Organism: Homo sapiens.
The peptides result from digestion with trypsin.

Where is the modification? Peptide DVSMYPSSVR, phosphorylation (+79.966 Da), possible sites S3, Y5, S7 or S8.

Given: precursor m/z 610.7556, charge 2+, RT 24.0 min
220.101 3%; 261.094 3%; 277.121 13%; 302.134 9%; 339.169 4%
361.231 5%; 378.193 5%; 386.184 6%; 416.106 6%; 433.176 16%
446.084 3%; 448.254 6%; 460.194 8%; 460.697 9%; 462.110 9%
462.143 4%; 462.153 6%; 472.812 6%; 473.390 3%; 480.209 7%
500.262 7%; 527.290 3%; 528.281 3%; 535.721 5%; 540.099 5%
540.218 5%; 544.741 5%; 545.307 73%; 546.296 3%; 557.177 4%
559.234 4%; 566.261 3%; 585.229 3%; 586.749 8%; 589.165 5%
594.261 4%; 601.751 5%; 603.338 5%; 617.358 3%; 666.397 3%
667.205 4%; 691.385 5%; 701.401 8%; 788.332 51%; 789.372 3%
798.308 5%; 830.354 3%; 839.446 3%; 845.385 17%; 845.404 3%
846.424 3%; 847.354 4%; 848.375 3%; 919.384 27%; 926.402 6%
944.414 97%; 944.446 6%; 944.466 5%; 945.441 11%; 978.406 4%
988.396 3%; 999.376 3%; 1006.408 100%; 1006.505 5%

Y5 is the site: DVSMY[Phospho]PSSVR. Localization to Y5 is in line with b4+ at 433.176, y6+ at 788.332 and y7+ at 919.384; localization to S3 is not. ion(s): y4+ at 448.254 and y5+ at 545.307 | fits: Y5 | does not fit: S7. Localization to Y5 is in line with y4+ at 448.254 and y5+ at 545.307; localization to S8 is not.

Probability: 99%
Ions assigned:
* 448.254 = y4+
* 545.307 = y5+
* 788.332 = y6+
* 919.384 = y7+
* 460.194 = y7++
* 1006.408 = y8+
* 302.134 = b3+
* 433.176 = b4+
* 527.290 = y5-H2O+
* 528.281 = y5-NH3+
* 988.396 = y8-H2O+
* 601.751 = precursor-H2O++
* 462.110 = int(SMY[Phospho])
* 460.697 = y7++ iso1